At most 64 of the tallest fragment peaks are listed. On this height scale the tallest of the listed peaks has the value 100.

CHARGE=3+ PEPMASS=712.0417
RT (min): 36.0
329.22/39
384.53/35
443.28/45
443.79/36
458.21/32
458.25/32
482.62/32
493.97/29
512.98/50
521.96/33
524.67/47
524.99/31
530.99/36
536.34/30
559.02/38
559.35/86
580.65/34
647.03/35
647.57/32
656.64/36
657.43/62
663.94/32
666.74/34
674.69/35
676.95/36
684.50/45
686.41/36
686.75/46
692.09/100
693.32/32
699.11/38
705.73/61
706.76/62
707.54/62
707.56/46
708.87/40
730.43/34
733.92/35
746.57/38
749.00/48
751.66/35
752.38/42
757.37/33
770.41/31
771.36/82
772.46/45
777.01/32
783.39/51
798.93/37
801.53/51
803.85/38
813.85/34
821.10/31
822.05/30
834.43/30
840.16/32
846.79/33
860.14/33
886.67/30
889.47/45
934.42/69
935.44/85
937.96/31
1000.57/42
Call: AERIGEDYISDLDQLRKL (fairly confident)
Modifications: none; Matched intensity: 17%; Cleavages seen: 8 of 17; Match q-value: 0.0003; Source protein: Glycogen phosphorylase, muscle form (Pygm, Q9WUB3); Position in protein: 505-522; Measured neutral mass: 2133.103 Da
Labelled peaks:
329.22/39 [y5++]
384.53/35 [n/a]
443.28/45 [y7++]
443.79/36 [n/a]
458.21/32 [n/a]
458.25/32 [n/a]
482.62/32 [n/a]
493.97/29 [n/a]
512.98/50 [n/a]
521.96/33 [n/a]
524.67/47 [n/a]
524.99/31 [n/a]
530.99/36 [n/a]
536.34/30 [n/a]
559.02/38 [n/a]
559.35/86 [n/a]
580.65/34 [n/a]
647.03/35 [n/a]
647.57/32 [n/a]
656.64/36 [n/a]
657.43/62 [y5+]
663.94/32 [n/a]
666.74/34 [n/a]
674.69/35 [n/a]
676.95/36 [n/a]
684.50/45 [n/a]
686.41/36 [n/a]
686.75/46 [n/a]
692.09/100 [n/a]
693.32/32 [n/a]
699.11/38 [n/a]
705.73/61 [n/a]
706.76/62 [n/a]
707.54/62 [n/a]
707.56/46 [n/a]
708.87/40 [n/a]
730.43/34 [n/a]
733.92/35 [n/a]
746.57/38 [n/a]
749.00/48 [n/a]
751.66/35 [n/a]
752.38/42 [n/a]
757.37/33 [n/a]
770.41/31 [n/a]
771.36/82 [b7+]
772.46/45 [y6+]
777.01/32 [n/a]
783.39/51 [n/a]
798.93/37 [n/a]
801.53/51 [n/a]
803.85/38 [n/a]
813.85/34 [n/a]
821.10/31 [n/a]
822.05/30 [n/a]
834.43/30 [n/a]
840.16/32 [n/a]
846.79/33 [n/a]
860.14/33 [n/a]
886.67/30 [n/a]
889.47/45 [y15++]
934.42/69 [b8+]
935.44/85 [n/a]
937.96/31 [b16++]
1000.57/42 [y8+]

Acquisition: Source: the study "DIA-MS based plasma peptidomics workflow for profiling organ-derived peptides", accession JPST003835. The sample under study is from Mus musculus. Undigested sample; no protease applied. Tandem mass spectra were obtained on timsTOF HT.